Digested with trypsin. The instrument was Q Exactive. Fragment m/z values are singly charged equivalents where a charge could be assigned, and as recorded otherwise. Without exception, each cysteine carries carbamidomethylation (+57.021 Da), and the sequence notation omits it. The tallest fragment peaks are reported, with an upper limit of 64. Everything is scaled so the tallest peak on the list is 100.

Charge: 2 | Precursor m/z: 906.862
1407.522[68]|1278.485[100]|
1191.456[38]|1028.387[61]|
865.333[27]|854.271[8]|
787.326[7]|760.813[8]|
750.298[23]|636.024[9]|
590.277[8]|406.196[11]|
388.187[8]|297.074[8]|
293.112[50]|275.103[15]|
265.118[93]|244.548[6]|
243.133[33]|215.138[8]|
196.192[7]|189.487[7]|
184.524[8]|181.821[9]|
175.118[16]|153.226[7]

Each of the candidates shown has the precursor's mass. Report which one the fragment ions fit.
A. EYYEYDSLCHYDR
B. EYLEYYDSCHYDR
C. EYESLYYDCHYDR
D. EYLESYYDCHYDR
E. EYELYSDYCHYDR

Answer: D, EYLESYYDCHYDR. Matches (b and y ions) = 5 for A, 8 for B, 8 for C, 11 for D and 7 for E.

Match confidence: confident
Assignments:
m/z 175.12: y1
m/z 215.14: int LE-28
m/z 243.13: int LE
m/z 265.12: a2
m/z 275.10: b2-18
m/z 293.11: b2
m/z 388.19: b3-18
m/z 406.20: b3
m/z 590.28: y4
m/z 750.30: y5
m/z 760.81: y11^2
m/z 865.33: y6
m/z 1028.39: y7
m/z 1191.46: y8
m/z 1278.49: y9
m/z 1407.52: y10